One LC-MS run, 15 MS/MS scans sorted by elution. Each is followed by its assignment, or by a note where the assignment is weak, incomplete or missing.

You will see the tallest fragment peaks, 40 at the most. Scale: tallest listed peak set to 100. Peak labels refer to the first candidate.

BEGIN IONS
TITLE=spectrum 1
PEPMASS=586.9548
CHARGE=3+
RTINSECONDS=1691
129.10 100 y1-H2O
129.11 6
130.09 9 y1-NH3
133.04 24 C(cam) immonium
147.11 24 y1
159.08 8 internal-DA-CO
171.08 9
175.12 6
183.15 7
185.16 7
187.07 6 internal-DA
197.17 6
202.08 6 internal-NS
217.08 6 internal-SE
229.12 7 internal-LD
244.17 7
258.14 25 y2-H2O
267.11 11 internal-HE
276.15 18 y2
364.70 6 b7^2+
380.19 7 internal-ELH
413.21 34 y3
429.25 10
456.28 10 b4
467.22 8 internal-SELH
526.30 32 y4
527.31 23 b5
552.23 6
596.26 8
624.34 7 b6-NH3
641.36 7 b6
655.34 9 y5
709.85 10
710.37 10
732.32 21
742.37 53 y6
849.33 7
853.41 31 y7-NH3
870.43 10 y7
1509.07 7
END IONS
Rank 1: KVLDANSC[Carbamidomethyl]QSELHEK isolated at M+1
Confidence: 90%
Competing matches: none close
Mods: carbamidomethylation on C8; Explained intensity: 79%

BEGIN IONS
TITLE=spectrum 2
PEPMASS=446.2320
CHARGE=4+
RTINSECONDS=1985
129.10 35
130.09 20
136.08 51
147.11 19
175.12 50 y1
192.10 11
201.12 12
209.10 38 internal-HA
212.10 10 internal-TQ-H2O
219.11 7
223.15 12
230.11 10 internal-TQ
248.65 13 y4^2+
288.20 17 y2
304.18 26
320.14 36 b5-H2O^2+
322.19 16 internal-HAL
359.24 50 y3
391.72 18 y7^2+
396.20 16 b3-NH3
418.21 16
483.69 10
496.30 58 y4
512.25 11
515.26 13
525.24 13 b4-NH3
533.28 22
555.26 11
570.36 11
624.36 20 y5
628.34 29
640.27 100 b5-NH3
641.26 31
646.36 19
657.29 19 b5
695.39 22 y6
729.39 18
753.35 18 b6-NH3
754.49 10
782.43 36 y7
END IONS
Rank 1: QQREDITQSAQHALR isolated at M+1
Confidence: 90%
Competing matches: none close
Mods: none; Explained intensity: 59%

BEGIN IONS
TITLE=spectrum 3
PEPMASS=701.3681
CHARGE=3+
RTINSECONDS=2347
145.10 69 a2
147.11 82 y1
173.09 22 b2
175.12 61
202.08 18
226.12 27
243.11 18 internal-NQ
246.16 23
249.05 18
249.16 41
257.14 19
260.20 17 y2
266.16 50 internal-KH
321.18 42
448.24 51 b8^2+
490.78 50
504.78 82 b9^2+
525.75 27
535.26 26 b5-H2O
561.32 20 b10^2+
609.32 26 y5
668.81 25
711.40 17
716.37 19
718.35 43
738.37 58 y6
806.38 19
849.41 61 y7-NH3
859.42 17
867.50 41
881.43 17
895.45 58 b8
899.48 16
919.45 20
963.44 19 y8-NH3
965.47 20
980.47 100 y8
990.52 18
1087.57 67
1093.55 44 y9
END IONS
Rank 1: TADKHKDVIINQEGEYIK isolated at M+1
Confidence: 90%
Competing matches: none close
Mods: none; Explained intensity: 55%

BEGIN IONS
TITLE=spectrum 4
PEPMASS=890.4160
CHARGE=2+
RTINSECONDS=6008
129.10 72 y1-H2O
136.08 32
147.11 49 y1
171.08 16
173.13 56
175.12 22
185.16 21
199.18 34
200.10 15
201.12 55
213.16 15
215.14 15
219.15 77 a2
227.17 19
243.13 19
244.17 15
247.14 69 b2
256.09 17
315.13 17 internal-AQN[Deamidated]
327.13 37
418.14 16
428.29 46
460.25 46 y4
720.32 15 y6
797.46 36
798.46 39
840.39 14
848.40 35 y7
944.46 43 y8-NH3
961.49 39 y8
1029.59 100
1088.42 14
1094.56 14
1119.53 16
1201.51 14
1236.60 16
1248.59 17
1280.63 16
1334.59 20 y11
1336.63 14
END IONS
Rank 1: VFAQN[Deamidated]EEIQEMAQNK
Confidence: 98%
Competing matches: none close
Mods: deamidation on N5; Explained intensity: 39%

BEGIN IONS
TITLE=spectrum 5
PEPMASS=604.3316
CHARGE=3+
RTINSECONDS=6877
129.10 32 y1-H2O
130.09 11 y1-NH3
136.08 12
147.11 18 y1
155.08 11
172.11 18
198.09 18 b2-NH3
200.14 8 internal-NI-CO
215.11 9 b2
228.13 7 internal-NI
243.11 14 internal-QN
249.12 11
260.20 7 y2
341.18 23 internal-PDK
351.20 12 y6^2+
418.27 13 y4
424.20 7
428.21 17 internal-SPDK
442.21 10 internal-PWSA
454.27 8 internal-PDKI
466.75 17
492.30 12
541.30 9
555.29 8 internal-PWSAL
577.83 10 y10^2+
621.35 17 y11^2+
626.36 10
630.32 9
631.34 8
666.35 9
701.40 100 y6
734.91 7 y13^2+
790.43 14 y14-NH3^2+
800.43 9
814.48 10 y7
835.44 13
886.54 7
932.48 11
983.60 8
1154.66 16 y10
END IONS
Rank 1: GR[Deamidated]QNISPDKIPWSALK
Confidence: 70%
Competing matches: GRQ[Deamidated]NISPDKIPWSALK (prob. 20%); GRQN[Deamidated]ISPDKIPWSALK (prob. 5%)
The doubt is over which residue is modified.

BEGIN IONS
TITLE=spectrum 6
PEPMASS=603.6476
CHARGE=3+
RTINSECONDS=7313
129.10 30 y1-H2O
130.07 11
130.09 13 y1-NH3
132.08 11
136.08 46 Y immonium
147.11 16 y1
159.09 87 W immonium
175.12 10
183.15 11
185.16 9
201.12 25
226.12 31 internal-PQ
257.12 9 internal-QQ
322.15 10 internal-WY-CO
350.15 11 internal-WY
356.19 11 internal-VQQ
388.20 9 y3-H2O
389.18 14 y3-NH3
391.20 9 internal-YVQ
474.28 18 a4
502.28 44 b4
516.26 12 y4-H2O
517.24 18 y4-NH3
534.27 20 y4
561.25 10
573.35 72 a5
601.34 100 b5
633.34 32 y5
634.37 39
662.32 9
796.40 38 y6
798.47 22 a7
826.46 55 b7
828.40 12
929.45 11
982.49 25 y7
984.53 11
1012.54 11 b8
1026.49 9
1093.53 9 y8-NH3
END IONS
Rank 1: RPTFVPQWYVQQMK isolated at M+1
Confidence: 90%
Competing matches: none close
Mods: none; Explained intensity: 81%

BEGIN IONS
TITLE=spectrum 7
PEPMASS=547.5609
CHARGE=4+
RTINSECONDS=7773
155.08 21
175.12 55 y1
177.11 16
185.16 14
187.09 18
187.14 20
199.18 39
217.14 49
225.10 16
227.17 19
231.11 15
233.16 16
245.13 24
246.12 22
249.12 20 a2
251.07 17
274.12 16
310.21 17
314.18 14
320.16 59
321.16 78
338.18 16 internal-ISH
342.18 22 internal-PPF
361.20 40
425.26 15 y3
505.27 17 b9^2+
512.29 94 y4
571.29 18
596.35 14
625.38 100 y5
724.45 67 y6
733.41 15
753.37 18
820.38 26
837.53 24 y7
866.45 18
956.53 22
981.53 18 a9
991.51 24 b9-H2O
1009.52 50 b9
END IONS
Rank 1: EFHSRPALAPPFIVISHLR
Confidence: 90%
Competing matches: none close
Mods: none; Explained intensity: 44%

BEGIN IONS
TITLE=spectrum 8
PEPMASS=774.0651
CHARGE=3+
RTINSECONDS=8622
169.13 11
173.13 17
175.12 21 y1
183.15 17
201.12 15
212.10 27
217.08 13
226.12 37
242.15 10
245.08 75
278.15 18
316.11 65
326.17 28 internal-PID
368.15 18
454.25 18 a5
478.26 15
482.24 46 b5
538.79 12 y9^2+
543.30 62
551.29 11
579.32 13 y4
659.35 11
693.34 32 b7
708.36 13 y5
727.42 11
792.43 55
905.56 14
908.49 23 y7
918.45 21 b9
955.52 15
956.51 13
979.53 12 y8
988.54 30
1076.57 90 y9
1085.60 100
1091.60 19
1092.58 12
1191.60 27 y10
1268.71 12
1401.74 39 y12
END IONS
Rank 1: PMGPVPNPQPIDPASLEEFKR isolated at M+1
Confidence: 90%
Competing matches: none close
Mods: none; Explained intensity: 36%

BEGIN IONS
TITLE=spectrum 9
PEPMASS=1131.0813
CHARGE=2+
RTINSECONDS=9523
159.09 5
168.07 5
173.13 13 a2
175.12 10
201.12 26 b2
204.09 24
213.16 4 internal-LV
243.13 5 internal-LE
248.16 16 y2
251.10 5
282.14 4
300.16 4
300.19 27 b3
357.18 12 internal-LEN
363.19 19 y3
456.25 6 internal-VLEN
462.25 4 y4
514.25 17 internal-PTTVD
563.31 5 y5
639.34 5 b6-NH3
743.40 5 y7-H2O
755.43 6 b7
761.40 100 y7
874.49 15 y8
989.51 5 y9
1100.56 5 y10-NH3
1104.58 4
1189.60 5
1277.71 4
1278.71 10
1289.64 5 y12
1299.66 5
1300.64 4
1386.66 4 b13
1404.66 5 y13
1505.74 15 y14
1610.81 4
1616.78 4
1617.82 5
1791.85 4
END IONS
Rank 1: SLVLENVTDTAQDIPTTVDTK isolated at M+1
Confidence: 90%
Competing matches: none close
Mods: none; Explained intensity: 75%

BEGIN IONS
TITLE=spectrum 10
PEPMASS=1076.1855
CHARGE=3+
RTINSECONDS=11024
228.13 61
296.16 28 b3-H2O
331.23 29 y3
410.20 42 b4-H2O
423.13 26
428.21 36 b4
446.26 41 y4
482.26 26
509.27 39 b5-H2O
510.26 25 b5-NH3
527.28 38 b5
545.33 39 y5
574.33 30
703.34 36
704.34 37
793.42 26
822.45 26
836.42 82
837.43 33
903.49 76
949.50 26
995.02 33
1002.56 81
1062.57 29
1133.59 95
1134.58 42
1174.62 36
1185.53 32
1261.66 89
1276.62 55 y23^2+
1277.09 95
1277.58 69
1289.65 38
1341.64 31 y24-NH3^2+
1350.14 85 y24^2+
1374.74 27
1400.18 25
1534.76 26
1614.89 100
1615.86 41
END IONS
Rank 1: EALNVFGNDYDTEDGTGVRDYIHVVDLAK isolated at M+1
Confidence: 60%
Competing matches: none close
Likely also present: DVC[Carbamidomethyl]QDC[Carbamidomethyl]IQMVTDIQTAVR/2 at m/z 1076.50, with y5 574.33, y8 903.49, y9 1002.56, y10 1133.59, y11 1261.66, y12 1374.74, y13 1534.76

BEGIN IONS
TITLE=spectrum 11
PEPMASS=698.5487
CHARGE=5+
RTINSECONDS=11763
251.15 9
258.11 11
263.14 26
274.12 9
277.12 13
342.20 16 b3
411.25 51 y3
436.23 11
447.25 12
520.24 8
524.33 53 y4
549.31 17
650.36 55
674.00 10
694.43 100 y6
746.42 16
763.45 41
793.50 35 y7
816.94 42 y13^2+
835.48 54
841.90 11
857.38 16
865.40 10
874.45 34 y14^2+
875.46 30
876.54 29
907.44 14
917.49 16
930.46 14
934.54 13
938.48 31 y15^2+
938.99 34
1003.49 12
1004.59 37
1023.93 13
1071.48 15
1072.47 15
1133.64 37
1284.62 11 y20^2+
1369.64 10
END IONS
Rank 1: IIDVVQDHYVDWEQDMERYPYVGILHVR isolated at M+1
Confidence: 90%
Competing matches: none close
Mods: none; Explained intensity: 38%

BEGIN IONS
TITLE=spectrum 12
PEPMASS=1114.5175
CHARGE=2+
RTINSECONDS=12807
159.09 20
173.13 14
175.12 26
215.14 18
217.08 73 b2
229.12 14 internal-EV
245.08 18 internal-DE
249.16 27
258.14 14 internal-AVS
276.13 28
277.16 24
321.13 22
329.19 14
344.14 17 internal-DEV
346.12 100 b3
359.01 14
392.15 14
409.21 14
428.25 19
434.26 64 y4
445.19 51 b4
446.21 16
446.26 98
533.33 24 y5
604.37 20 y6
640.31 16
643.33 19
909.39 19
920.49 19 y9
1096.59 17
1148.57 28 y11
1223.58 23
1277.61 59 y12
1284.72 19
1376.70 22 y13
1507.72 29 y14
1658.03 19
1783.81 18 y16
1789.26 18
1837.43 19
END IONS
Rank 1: TDEVFQ[Deamidated]MVENNMNAAVSTVK
Confidence: 80%
Competing matches: TDEVFQMVENNMNAAVSTVK isolated at M+1 (prob. 15%)
Either deamidation, or the instrument picked a heavier isotope.

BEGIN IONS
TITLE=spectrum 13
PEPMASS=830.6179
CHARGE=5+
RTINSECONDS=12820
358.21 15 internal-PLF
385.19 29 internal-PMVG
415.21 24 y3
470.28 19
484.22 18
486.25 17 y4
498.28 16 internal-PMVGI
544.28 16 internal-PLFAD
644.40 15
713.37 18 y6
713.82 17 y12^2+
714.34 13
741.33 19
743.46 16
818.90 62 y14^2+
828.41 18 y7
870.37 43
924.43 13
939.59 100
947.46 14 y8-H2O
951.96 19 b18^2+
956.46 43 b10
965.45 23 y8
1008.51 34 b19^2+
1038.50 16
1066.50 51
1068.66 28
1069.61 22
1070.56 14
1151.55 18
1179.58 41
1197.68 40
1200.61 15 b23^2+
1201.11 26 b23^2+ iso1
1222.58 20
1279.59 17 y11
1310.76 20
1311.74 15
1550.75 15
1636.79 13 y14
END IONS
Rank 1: AFITHGGTNGIYEAIYHGIPMVGIPLFADQHDNIAHMK
Confidence: 90%
Competing matches: none close
Mods: none; Explained intensity: 44%

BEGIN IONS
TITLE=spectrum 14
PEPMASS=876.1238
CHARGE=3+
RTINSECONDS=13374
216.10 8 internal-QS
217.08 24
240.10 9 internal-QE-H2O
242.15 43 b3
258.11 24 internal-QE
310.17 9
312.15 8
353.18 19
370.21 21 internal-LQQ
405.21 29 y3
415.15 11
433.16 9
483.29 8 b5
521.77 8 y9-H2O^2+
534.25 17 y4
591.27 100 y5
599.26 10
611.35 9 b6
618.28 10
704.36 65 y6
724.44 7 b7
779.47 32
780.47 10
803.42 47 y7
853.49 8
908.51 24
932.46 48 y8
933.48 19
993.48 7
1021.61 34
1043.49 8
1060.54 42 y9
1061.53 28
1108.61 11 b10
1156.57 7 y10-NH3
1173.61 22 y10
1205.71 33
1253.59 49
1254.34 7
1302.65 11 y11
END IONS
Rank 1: LGALQQLQQQSQELQEVLGETER isolated at M+1
Confidence: 90%
Competing matches: none close
Mods: none; Explained intensity: 60%

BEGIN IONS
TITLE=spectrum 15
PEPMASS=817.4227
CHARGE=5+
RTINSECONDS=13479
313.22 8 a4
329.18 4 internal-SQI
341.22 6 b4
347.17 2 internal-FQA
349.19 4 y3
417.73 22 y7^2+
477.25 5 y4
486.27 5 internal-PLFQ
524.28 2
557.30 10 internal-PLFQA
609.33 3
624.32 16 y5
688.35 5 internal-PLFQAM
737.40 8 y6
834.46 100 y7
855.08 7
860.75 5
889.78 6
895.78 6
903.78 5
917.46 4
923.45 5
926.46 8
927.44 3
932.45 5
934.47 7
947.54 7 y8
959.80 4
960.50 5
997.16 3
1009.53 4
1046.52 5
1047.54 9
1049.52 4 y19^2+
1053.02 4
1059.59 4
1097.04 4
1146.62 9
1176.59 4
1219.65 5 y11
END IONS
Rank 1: AGLVSPELHEQLLVAEQAVTGHHDPFSGSQIPLFQAMK isolated at M+1
Confidence: 55%
Competing matches: none close

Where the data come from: Organism: Homo sapiens. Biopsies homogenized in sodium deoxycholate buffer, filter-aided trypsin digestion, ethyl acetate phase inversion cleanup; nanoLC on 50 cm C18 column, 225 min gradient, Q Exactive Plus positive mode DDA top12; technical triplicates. Recorded for this sample: material: colon mucosa biopsy; clinical group: rheumatoid arthritis, gastrointestinal healthy; method: label-free LC-MS/MS, Q Exactive Plus, positive DDA. The peptides result from digestion with trypsin. For these spectra the fragmentation method was HCD.